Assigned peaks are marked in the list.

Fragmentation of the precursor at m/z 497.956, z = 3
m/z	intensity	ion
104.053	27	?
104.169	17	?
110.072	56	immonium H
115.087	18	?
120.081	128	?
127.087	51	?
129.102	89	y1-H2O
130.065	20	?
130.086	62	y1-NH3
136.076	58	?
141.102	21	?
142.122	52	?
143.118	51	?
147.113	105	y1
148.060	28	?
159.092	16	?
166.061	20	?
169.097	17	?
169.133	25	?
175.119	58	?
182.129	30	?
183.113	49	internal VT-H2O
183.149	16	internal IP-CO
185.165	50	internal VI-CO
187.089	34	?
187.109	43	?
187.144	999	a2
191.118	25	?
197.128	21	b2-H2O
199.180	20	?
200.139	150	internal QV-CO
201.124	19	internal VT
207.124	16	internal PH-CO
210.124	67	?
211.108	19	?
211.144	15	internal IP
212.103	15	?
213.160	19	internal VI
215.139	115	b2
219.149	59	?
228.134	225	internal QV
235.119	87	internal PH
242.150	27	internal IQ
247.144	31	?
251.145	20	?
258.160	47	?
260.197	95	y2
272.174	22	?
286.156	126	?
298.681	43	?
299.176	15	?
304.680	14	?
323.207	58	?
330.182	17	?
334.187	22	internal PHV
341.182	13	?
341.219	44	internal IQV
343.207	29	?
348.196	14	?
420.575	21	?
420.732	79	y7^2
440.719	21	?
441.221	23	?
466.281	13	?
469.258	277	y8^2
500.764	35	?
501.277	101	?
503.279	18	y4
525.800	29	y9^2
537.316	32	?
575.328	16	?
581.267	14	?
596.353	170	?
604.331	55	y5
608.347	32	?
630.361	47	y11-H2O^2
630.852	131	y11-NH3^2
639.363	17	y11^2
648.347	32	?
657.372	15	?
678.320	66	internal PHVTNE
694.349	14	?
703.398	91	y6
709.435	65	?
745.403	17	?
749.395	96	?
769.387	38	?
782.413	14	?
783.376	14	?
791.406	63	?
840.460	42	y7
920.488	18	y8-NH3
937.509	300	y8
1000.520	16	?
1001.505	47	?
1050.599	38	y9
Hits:
1. TIQVIPHVTNEIK | confident, 99%
Modifications: none; Molecular formula: C67H114N18O20; Calculated mass: 1490.8457 Da; Intensity explained: 61%; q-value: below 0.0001; Species: Paracoccus denitrificans; Neutral mass: 1490.846 Da

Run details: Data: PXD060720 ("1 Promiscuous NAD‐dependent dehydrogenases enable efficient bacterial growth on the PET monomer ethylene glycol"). Source organism: Paracoccus denitrificans SD1. Sample conditions: material: cells. Proteolysis was carried out with trypsin. Instrument: Orbitrap Exploris 480, HCD.